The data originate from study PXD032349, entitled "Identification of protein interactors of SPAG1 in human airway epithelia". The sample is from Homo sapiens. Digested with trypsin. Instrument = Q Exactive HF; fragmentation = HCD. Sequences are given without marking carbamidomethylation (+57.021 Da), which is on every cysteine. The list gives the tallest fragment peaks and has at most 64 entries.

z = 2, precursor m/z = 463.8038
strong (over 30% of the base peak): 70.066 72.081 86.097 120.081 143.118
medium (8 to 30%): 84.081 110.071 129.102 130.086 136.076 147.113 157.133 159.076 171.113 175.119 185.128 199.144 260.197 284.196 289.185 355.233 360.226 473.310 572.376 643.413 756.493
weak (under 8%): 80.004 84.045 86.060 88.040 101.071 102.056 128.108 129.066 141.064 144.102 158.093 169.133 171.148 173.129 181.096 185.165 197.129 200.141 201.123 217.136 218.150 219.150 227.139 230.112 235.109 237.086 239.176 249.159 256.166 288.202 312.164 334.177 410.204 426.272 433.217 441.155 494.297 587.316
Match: AVLAVLAAAK
Assignment confidence: 99%
Could also be: n/a
Error: -3.2 ppm
Intensity explained: 57%
Bond coverage: 8 of 9
Marked peaks: 72.081 is immonium V; 84.081 is immonium K-NH3; 86.097 is immonium L/I; 129.102 is y1-H2O; 130.086 is y1-NH3; 143.118 is a2; 147.113 is y1; 157.133 is int(LA-CO); 171.113 is b2; 185.128 is int(LA); 200.141 is y2-H2O; 201.123 is y2-NH3; 218.150 is y2; 256.166 is int(LAA); 284.196 is b3; 289.185 is y3; 355.233 is b4; 360.226 is y4; 473.310 is y5; 572.376 is y6; 643.413 is y7; 756.493 is y8